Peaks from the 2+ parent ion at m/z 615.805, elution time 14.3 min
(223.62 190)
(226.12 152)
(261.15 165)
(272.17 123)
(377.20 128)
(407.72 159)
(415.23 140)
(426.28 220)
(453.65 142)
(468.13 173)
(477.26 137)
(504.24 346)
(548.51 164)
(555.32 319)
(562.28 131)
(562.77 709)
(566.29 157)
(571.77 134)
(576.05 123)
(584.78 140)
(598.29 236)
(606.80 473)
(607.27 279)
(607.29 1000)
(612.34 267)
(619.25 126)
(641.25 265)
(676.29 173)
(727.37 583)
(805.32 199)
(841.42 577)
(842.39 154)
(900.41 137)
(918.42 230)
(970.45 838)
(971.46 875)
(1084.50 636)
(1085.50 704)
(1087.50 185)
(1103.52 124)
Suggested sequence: [+57.0215]-VRIEGDNENK (medium, 70%) / none of these (very low, 30%)
Assignments: {"y2": 261.15, "y4": 504.24, "y6": 676.29, "y7": 805.32, "y8": 918.42, "b3": 426.28, "b4": 555.32, "b5": 612.34, "b6": 727.37, "b7": 841.42, "b8": 970.45, "b9": 1084.50, "y8-H2O": 900.41, "precursor-H2O 2+": 606.80, "precursor-NH3 2+": 607.29, "b8 isotope": 971.46, "b9 isotope": 1085.50}

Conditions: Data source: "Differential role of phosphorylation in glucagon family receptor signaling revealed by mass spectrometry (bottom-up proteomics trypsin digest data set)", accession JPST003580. The sample material stems from Homo sapiens. Recorded for this sample: strain: FreeStyle 293-F; material: cells; treatment: biotinylated GCGR agonist; dose: 1 µM; time: 10 min. The protease here was trypsin.